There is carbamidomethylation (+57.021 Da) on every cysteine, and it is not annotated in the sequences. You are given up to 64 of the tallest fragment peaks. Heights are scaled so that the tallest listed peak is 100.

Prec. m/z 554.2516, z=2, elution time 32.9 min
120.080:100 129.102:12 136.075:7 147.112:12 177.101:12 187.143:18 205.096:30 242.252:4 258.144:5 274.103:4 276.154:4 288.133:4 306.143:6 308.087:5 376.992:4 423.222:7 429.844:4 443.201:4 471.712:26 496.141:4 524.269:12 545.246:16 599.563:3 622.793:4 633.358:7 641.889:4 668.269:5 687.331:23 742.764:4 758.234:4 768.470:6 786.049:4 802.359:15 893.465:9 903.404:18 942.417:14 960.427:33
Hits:
1. FGTDYTFEK (prob. 0.99)
Modifications: none
Molecular formula: C52H70N10O17
Calculated mass: 1106.4920 Da
Mass error: -3.1 ppm
Share of listed intensity explained: 81%
Cleavages seen: 8 of 8
Observed mass: 1106.489 Da
Identified fragments:
y1: 147.112
y2: 276.154
y3: 423.222
y4: 524.269
y5: 687.331
y6: 802.359
y7: 903.404
y8: 960.427
b2: 205.096
b3: 306.143
y1-H2O: 129.102
y2-H2O: 258.144
y7-H2O++: 443.201
y8-H2O: 942.417
y8-H2O++: 471.712
b3-H2O: 288.133
a2: 177.101
p-H2O++: 545.246
internal GTD: 274.103
imm. F: 120.080
imm. Y: 136.075

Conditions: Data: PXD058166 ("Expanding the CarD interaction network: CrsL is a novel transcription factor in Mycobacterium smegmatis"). Derived from Mycolicibacterium smegmatis. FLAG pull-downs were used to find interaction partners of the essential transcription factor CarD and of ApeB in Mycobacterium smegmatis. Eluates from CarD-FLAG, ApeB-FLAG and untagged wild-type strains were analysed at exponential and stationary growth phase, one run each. The sample: material: cells; genotype: CarD-FLAG; treatment: anhydrotetracycline induction; dose: 1 ng/mL anhydrotetracycline; time: stationary phase (24 h); medium: Middlebrook 7H9 with 0.2% glycerol and 0.05% Tween 80; extract: anti-FLAG immunoprecipitation eluate. The sample was digested using trypsin. MS/MS on Orbitrap Fusion Lumos, fragmentation by HCD.